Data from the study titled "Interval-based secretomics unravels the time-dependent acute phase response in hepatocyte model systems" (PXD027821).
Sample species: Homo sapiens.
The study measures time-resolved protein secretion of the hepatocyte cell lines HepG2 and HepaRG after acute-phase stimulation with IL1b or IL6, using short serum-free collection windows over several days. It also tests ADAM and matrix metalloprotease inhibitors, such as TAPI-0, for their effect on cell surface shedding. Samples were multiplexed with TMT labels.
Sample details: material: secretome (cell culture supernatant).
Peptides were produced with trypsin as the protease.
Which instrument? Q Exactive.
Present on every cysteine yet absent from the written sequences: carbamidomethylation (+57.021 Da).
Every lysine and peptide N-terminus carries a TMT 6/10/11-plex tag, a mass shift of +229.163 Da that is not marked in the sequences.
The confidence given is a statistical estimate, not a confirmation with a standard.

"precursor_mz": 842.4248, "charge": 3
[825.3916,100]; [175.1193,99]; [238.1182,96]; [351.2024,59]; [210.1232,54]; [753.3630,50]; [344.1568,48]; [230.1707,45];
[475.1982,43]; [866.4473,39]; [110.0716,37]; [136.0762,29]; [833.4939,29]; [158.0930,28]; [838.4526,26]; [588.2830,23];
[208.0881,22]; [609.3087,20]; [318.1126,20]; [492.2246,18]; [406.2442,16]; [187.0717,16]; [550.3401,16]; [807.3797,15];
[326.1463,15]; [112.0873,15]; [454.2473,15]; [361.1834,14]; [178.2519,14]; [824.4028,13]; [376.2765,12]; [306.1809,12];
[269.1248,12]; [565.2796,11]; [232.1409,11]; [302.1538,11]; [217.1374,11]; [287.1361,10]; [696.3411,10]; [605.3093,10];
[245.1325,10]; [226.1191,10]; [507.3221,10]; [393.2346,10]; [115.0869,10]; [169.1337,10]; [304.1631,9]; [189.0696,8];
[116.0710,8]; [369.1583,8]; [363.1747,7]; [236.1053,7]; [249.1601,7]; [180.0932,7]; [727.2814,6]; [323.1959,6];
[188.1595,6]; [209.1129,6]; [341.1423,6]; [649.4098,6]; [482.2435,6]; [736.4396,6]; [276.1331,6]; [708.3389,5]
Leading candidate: TYDSGIHSGANTCVPSVSSK (90%)
PTMs: only the fixed ones | Mass error: -4.3 ppm | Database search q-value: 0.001 | Protein match: Junction plakoglobin (JUP, P14923) | Protein positions: 21-40 | Termini: one end was not made by the enzyme | Order not fixed by the main ion series: T1-D3, H7-V14
What each peak is: 376.2765 [y1] | 550.3401 [y3] | 649.4098 [y4] | 736.4396 [y5] | 833.4939 [y6] | 609.3087 [b3] | 696.3411 [b4] | 753.3630 [b5] | 866.4473 [b6] | 565.2796 [b9-H2O 2+] | 708.3389 [b12-H2O 2+] | 838.4526 [a6] | 269.1248 [int. ANT-H2O] | 287.1361 [int. ANT] | 344.1568 [int. GANT] | 475.1982 [int. NTCV] | 110.0716 [Imm-H] | 136.0762 [Imm-Y] | 230.1707 [intact tag]